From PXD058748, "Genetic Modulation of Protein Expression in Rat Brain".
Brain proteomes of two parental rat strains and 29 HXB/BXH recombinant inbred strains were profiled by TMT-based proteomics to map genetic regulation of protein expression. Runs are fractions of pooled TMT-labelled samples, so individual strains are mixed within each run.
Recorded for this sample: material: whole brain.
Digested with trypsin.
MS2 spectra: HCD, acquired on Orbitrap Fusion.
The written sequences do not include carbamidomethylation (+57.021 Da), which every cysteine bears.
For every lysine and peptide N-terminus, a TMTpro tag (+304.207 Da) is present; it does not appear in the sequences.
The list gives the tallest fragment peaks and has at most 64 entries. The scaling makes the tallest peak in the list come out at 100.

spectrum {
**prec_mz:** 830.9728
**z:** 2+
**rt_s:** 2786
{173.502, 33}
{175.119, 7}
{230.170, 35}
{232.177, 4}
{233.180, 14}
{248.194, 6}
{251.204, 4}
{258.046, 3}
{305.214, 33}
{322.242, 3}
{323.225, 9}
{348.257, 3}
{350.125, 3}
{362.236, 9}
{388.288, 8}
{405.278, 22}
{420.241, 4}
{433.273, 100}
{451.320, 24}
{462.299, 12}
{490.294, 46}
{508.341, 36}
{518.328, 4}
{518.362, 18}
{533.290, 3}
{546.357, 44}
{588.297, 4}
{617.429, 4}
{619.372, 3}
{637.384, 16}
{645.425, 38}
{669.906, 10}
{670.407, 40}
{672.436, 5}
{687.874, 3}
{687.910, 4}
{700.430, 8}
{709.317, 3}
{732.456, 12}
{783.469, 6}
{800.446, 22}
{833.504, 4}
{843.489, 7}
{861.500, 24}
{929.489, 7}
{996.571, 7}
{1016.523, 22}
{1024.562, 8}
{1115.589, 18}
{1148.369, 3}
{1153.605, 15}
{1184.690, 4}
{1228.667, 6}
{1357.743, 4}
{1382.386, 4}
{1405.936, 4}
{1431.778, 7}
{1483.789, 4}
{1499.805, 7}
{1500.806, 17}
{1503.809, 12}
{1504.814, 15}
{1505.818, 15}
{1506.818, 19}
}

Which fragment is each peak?
433.273 -> b1; 546.357 -> b2; 645.425 -> b3; 508.341 -> y2; 305.214 -> whole tag; 451.320 -> y1; 861.500 -> b5; 1016.523 -> y6; 800.446 -> y4; 405.278 -> a1; 1115.589 -> y7; 518.362 -> a2; 637.384 -> y3; 1153.605 -> b7; 732.456 -> b4; 1024.562 -> b6; 929.489 -> y5; 843.489 -> b5-H2O; 996.571 -> a6; 1228.667 -> y8; 833.504 -> a5; 617.429 -> a3; 619.372 -> y3-H2O

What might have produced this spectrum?
QIVSEYEGK (prob. 99%)